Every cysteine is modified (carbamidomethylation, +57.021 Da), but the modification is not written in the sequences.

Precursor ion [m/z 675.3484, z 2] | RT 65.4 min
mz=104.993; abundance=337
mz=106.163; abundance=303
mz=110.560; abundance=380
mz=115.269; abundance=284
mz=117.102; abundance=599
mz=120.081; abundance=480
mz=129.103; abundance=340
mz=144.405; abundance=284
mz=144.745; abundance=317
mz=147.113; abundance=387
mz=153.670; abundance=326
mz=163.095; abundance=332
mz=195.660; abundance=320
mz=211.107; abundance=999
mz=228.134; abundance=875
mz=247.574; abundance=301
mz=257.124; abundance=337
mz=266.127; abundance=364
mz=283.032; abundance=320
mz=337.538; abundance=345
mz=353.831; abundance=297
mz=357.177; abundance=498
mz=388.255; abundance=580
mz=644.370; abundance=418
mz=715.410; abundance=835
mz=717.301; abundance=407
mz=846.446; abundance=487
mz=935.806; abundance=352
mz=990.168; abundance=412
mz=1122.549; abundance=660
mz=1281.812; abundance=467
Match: VQEFMAGAQGALK
Reliability: confident, 99%
Alternative assignments: -
Modified residues: none
Theoretical neutral mass: 1348.6809 Da
Bonds covered: 7 of 12
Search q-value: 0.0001
Source protein: Translationally-controlled tumor protein homolog (TPT1, A0A671WRH3)
Protein positions: 109-121
Species: Sparus aurata
Order taken from the database: V1-Q2, G7-Q9, G10-L12
Peak annotations: 120.081 imm. F; 129.103 y1-18; 147.113 y1; 211.107 b2-17; 228.134 b2; 257.124 internal GAQ; 357.177 b3; 388.255 y4; 644.370 y7; 715.410 y8; 846.446 y9; 1122.549 y11

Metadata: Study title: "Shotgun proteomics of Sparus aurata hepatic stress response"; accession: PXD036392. Species: Sparus aurata. Protein cleavage by trypsin. The spectra were recorded on Q Exactive.